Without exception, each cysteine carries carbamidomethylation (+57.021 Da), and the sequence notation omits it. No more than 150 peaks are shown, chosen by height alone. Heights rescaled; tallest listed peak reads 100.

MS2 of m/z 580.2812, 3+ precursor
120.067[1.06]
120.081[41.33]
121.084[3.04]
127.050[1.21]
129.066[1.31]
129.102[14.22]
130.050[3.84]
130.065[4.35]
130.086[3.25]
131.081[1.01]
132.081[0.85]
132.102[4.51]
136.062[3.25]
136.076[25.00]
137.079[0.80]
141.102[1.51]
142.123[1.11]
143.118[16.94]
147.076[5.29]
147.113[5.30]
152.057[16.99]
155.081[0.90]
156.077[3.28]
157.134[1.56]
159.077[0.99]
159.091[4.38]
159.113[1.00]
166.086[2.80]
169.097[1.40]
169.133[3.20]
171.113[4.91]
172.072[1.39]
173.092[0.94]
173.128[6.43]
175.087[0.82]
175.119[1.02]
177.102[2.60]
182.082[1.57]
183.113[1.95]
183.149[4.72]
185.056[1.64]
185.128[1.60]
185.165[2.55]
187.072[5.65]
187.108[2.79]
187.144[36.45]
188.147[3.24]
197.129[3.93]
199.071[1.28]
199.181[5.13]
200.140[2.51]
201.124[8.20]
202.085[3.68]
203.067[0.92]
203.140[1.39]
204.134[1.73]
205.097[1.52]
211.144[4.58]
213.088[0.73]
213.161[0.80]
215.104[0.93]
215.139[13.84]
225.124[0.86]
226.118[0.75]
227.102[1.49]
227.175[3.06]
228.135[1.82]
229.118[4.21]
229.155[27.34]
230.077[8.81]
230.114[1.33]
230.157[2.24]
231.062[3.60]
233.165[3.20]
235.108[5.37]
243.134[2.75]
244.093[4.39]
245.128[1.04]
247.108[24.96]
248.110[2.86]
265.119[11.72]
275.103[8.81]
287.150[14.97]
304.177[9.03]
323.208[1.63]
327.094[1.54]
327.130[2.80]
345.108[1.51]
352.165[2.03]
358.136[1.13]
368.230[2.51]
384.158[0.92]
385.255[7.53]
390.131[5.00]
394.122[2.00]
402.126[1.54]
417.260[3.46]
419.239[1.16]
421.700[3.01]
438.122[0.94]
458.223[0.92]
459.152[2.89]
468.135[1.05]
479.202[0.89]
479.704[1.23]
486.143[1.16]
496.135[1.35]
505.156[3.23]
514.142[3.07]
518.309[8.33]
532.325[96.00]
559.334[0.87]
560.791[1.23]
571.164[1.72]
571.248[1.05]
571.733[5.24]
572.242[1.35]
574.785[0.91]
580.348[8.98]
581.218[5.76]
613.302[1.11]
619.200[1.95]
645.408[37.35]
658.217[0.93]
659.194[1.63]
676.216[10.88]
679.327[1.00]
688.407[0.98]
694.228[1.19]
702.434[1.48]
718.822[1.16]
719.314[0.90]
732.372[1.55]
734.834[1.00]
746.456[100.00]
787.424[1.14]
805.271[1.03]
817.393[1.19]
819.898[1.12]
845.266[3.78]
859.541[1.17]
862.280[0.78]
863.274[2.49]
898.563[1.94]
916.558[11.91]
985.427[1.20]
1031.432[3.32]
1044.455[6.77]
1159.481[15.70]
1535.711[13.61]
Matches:
* EYDDNGEGITIFRPL (99%)
Monoisotopic mass: 1737.8210 Da; Intensity explained: 63%; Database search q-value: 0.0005; Protein match: Protein disulfide-isomerase A3 (Pdia3, P27773); Residues: 195-209; Protein's organism: Mus musculus; Precursor neutral mass: 1737.822 Da; Specificity: one end was not made by the enzyme; Order not shown by the fragments: E1-G6
Fragment ions:
| m/z | ion |
|---|---|
| 120.081 | immonium F |
| 121.084 | immonium F 13C |
| 132.102 | y1 |
| 136.076 | immonium Y |
| 137.079 | immonium Y 13C |
| 143.118 | internal GI-CO |
| 159.077 | internal GE-CO |
| 171.113 | internal GI |
| 172.072 | internal NG |
| 187.072 | internal GE |
| 187.144 | internal IT-CO |
| 188.147 | internal IT-CO 13C |
| 197.129 | internal IT-H2O |
| 203.067 | internal DD-CO |
| 211.144 | y2-H2O |
| 215.139 | internal IT |
| 229.155 | y2 |
| 230.077 | internal DN |
| 230.157 | y2 13C |
| 231.062 | internal DD |
| 244.093 | internal GEG |
| 265.119 | a2 |
| 275.103 | b2-H2O |
| 304.177 | internal FR |
| 323.208 | y5(2+) |
| 358.136 | internal NGEG |
| 368.230 | y3-NH3 |
| 385.255 | y3 |
| 390.131 | b3-H2O |
| 394.122 | internal YDD |
| 402.126 | internal DDNG |
| 417.260 | internal IFR |
| 505.156 | b4-H2O |
| 518.309 | internal TIFR |
| 532.325 | y4 |
| 619.200 | b5-H2O |
| 645.408 | y5 |
| 676.216 | b6-H2O |
| 694.228 | b6 |
| 746.456 | y6 |
| 805.271 | b7-H2O |
| 859.541 | y7 |
| 862.280 | b8-H2O |
| 863.274 | b8-NH3 |
| 916.558 | y8 |

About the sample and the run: The sample was obtained from Mus musculus. Islets (~100 per mouse) lysed in RIPA, ethanol-precipitated, reduced/alkylated (TCEP/CAA), trypsin digested; nanoLC on 50 cm C18 column, 180 min gradient, Q Exactive Plus, top-10 data-dependent HCD, triplicate injections. Conditions of this sample: strain: NOD; material: pancreatic islets. enzyme=trypsin. These are deconvoluted peaks, so an ion of higher charge, the precursor included, can appear at its 1+ m/z.